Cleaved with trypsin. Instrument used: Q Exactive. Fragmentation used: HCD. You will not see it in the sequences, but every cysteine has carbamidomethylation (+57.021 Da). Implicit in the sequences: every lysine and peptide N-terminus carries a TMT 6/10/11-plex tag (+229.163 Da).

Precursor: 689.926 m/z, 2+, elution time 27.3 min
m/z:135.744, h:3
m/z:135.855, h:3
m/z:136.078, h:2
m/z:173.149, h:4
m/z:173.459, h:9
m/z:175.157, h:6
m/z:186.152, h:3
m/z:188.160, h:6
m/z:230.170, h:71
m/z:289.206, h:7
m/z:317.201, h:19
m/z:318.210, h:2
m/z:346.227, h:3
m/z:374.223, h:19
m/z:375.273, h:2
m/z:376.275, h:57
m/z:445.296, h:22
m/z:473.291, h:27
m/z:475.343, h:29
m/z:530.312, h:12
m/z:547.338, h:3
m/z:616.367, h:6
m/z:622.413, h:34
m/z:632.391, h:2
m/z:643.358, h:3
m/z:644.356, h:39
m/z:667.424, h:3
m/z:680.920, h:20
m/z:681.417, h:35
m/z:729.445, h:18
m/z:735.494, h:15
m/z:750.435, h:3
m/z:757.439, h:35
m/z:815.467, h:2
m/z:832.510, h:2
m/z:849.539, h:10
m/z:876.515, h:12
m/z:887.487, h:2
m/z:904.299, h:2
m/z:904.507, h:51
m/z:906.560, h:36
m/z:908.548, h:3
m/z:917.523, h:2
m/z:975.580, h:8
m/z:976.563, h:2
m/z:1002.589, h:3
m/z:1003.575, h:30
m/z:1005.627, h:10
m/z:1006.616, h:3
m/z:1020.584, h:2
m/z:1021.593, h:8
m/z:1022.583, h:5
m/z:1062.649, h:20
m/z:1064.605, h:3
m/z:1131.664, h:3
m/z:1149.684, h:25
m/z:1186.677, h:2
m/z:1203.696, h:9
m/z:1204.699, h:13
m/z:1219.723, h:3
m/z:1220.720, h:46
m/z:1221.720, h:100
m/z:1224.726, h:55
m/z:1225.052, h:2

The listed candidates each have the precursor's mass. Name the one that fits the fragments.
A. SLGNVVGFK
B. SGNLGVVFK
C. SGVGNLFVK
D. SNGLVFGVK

C. Matching b and y ions: 4 for A, 8 for B, 16 for C and 6 for D.

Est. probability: 0.99
Matched peaks: 230.170 [tag ion] | 289.206 [a1] | 317.201 [b1] | 346.227 [a2] | 374.223 [b2] | 376.275 [y1] | 445.296 [a3] | 473.291 [b3] | 475.343 [y2] | 530.312 [b4] | 622.413 [y3] | 644.356 [b5] | 680.920 [precursor-H2O²⁺] | 681.417 [precursor-NH3²⁺] | 729.445 [a6] | 735.494 [y4] | 757.439 [b6] | 832.510 [y5-NH3] | 849.539 [y5] | 876.515 [a7] | 887.487 [b7-NH3] | 904.507 [b7] | 906.560 [y6] | 975.580 [a8] | 1003.575 [b8] | 1005.627 [y7] | 1062.649 [y8]